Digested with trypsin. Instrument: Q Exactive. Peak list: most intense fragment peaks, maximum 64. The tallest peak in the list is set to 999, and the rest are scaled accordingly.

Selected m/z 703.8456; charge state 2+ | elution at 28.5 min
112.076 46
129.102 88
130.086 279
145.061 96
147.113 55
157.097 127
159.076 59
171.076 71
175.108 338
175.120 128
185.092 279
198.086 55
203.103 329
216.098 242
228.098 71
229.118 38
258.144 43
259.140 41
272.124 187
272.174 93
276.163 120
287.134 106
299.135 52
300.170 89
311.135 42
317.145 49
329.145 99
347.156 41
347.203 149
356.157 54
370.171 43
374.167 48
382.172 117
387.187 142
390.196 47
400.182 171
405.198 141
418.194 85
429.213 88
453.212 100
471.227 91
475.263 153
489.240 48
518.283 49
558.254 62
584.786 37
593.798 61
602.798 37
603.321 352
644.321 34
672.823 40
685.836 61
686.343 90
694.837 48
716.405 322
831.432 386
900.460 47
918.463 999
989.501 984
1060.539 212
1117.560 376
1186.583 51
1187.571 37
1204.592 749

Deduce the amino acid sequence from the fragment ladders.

Precursor at m/z 703.8456 and 2+, hence neutral mass 1405.677 Da.

y series, C-terminal end first, starting from the mass of water plus a proton (19.018):
y1 175.120: +156.102 = R
y2 276.163: +101.043 = T
y3 347.203: +71.040 = A
y4 475.263: +128.060 = Q
y5 603.321: +128.058 = Q
y6 716.405: +113.084 = L/I
y7 831.432: +115.027 = D
y8 918.463: +87.031 = S
y9 989.501: +71.038 = A
y10 1060.539: +71.038 = A
y11 1117.560: +57.021 = G
y12 1204.592: +87.032 = S
From: last y ion; to: whole peptide (MH+); difference: 202.09 = possibly A + M, or T + T

Starting from a proton (1.007), the b series reads from the N-terminus:
b2 203.103: +202.096 = possibly A + M, or T + T
b4 347.156: +144.053 = possibly G + S
b5 418.194: +71.038 = A

Together the steps give [gap 202.096]SGAASDLQQATR, with each open stretch written as its mass. L = Leu or Ile.

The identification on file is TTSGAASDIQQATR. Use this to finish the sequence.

- TT: calculated 202.095, observed 202.096
The peptide's calculated mass is 1405.680 Da.

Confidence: firm, 99%
What each peak is: {"918.463": "y8", "989.501": "y9", "1204.592": "y12", "831.432": "y7", "1117.560": "y11", "603.321": "y5", "175.108": "a2", "203.103": "b2", "716.405": "y6", "185.092": "b2-H2O", "216.098": "internal-SGA", "1060.539": "y10", "272.124": "b3-H2O", "400.182": "b5-H2O", "475.263": "y4", "347.203": "y3", "387.187": "internal-ASDI", "175.120": "y1", "276.163": "y2", "287.134": "internal-SGAA", "329.145": "b4-H2O", "145.061": "internal-SG", "429.213": "internal-QQAT", "418.194": "b5", "558.254": "b7-H2O", "593.798": "y12-H2O^2", "159.076": "internal-AS", "198.086": "internal-SGA-H2O", "1186.583": "y12-H2O", "317.145": "internal-TSGA", "694.837": "parent-H2O^2", "900.460": "y8-H2O", "390.196": "a5", "347.156": "b4", "259.140": "y2-NH3", "229.118": "internal-DI", "602.798": "y12^2", "1187.571": "y12-NH3", "644.321": "y13-H2O^2"}